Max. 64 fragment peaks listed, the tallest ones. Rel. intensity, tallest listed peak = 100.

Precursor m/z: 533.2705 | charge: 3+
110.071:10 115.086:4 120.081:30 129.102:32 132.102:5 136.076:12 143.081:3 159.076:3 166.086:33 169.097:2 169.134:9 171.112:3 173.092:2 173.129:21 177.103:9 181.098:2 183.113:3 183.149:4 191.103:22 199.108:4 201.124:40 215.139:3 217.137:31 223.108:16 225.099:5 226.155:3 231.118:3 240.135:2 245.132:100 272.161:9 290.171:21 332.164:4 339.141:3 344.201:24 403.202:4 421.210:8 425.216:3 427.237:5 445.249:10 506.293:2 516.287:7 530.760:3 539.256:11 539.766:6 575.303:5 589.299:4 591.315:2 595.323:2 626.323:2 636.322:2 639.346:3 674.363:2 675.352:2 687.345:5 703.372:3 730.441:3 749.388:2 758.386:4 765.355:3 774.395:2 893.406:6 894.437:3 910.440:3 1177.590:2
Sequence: SLSHNPEQKGVPTGF
Certainty: 99%
Modifications: none | Chemical formula: C70H108N20O23 | Precursor error: +0.0 ppm | Backbone bonds with an ion: 10 of 14 | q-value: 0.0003 | Residues the ladder does not order: S1-L2, S3-H4, K9-G10, P12-T13
Peak identities:
- y1, 166.086
- y2, 223.108
- y4, 421.210
- b2, 201.124
- b4, 425.216
- b5, 539.256
- b6, 636.322
- b7, 765.355
- b8, 893.406
- b10(2+), 539.766
- b11, 1177.590
- b11(2+), 589.299
- y4-18, 403.202
- y7-18(2+), 344.201
- b2-18, 183.113
- b10-18(2+), 530.760
- a2, 173.129
- SHN internal, 339.141
- PEQKGV internal, 639.346
- imm(H), 110.071
- imm(F), 120.081

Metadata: Organisms in this study: Escherichia coli and Homo sapiens. Sample conditions: strain: A549; material: cells. The peptides under study were measured in the absence of a protease digestion step. Instrument used: Orbitrap Exploris 480. Fragmentation used: HCD.